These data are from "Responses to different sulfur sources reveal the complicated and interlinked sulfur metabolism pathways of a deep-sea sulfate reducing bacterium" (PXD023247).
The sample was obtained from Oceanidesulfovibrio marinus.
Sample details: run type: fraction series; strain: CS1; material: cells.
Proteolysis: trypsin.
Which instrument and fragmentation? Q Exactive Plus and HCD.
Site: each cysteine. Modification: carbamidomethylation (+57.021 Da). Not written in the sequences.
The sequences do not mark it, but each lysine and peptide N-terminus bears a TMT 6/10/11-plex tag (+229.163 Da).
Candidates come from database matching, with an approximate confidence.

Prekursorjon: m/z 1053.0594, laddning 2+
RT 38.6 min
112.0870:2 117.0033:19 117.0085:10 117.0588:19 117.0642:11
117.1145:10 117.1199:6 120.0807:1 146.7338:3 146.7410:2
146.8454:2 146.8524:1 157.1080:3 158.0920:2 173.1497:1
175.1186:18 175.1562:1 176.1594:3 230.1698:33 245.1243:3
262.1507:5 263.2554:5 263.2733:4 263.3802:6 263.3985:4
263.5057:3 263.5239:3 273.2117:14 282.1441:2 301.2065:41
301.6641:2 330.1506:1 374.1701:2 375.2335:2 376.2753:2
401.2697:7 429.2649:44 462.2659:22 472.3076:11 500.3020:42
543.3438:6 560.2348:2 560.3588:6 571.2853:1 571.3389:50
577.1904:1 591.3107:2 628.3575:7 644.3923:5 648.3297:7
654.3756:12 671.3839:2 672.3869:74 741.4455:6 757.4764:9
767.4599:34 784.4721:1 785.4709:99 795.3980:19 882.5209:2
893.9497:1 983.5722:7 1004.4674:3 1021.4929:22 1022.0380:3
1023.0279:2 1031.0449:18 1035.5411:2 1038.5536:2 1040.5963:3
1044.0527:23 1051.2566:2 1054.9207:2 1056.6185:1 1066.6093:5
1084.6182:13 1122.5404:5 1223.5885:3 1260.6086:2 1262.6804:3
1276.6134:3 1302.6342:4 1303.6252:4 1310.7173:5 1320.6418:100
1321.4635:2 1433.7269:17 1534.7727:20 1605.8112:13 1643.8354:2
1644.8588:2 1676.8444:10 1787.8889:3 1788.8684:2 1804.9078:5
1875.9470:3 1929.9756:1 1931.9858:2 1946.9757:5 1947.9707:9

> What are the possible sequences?
- AQAATLPTTPEFGESLSR (99%)

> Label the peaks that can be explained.
1320.6418 is y12; 785.4709 is b6; 672.3869 is b5; 571.3389 is b4; 429.2649 is b2; 500.3020 is b3; 301.2065 is b1; 767.4599 is b6-H2O; 230.1698 is intact tag; 1044.0527 is parent-H2O 2+; 1021.4929 is y9; 462.2659 is y4; 1534.7727 is y14; 795.3980 is y7; 175.1186 is y1; 1433.7269 is y13; 273.2117 is a1; 1084.6182 is b9; 1605.8112 is y15; 654.3756 is b5-H2O; 472.3076 is a3; 1676.8444 is y16; 757.4764 is a6; 401.2697 is a2; 983.5722 is b8; 648.3297 is y6; 543.3438 is a4; 1122.5404 is y10; 1066.6093 is b9-H2O; 1804.9078 is y17; 644.3923 is a5; 1310.7173 is b11; 262.1507 is y2; 1303.6252 is y12-NH3; 1302.6342 is y12-H2O; 1787.8889 is y17-NH3; 1223.5885 is y11; 245.1243 is y2-NH3; 1004.4674 is y9-NH3; 157.1080 is y1-H2O; 375.2335 is y3; 158.0920 is y1-NH3; 560.2348 is PEFGE internal; 882.5209 is b7; 112.0870 is Imm-R-NH3; 1643.8354 is b14; 591.3107 is y5; 374.1701 is PEF internal; 1056.6185 is a9; 893.9497 is y17-H2O 2+; 120.0807 is Imm-F

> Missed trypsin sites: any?
None.